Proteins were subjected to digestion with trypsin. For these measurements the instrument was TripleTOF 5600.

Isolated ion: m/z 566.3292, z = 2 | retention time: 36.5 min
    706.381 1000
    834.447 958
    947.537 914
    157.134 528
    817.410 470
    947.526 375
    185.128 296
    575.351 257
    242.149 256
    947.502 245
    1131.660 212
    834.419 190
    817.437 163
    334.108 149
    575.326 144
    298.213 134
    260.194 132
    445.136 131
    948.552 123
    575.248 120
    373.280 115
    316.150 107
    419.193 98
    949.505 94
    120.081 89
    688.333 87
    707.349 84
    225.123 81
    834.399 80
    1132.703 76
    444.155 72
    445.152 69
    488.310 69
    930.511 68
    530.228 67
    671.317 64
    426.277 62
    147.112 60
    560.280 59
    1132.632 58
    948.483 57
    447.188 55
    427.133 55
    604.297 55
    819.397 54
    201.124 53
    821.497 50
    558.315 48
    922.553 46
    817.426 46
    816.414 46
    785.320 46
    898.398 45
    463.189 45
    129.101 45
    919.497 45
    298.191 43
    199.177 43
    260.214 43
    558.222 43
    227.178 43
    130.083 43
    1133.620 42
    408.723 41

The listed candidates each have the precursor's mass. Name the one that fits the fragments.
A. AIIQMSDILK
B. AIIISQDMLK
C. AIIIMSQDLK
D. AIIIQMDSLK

A

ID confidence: near certain
What each peak is: [(129.101, "y1-18"), (147.112, "y1"), (157.134, "a2"), (185.128, "b2"), (242.149, "internal IQ"), (260.194, "y2"), (298.213, "b3"), (316.150, "internal SDI"), (334.108, "internal MSD"), (373.280, "y3"), (408.723, "y7-18^2"), (426.277, "b4"), (447.188, "internal MSDI"), (488.310, "y4"), (558.315, "y5-17"), (575.351, "y5"), (706.381, "y6"), (816.414, "y7-18"), (817.410, "y7-17"), (834.447, "y7"), (930.511, "y8-17"), (947.526, "y8")]